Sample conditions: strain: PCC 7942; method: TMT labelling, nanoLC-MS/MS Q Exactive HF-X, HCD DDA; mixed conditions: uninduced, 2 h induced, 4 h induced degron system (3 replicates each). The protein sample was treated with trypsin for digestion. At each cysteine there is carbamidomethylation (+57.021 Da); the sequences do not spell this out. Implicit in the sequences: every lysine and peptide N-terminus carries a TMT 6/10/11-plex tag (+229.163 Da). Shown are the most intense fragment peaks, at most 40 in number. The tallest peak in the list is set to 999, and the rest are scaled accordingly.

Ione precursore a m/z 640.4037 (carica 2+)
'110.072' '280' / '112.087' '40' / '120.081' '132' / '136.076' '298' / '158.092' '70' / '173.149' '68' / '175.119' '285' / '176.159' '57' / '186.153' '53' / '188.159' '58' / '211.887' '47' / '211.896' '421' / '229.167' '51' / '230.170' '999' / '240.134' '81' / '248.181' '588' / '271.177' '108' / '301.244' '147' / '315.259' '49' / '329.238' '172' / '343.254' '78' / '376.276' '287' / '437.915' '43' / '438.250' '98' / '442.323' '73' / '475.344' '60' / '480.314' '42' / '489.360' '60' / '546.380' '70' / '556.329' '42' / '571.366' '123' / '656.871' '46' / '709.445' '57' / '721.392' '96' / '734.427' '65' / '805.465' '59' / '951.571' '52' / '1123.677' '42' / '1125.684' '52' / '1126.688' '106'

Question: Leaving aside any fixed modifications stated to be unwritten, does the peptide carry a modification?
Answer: No modification to report.

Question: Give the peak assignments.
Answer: y1 376.276, y2 475.344, y3 546.380, y4 709.445, y6 951.571, b1 329.238, b2 442.323, b3 571.366, b4 734.427, b5 805.465, a1 301.244, immonium Y 136.076, intact tag 230.170

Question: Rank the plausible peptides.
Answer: VLEYAVK, high

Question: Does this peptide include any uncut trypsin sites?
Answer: None present.

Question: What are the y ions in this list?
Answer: y1, y2, y3, y4 and y6.

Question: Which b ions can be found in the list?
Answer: b1, b2, b3, b4 and b5.

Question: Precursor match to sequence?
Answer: The theoretical m/z is 640.4049, which gives an error of -1.9 ppm.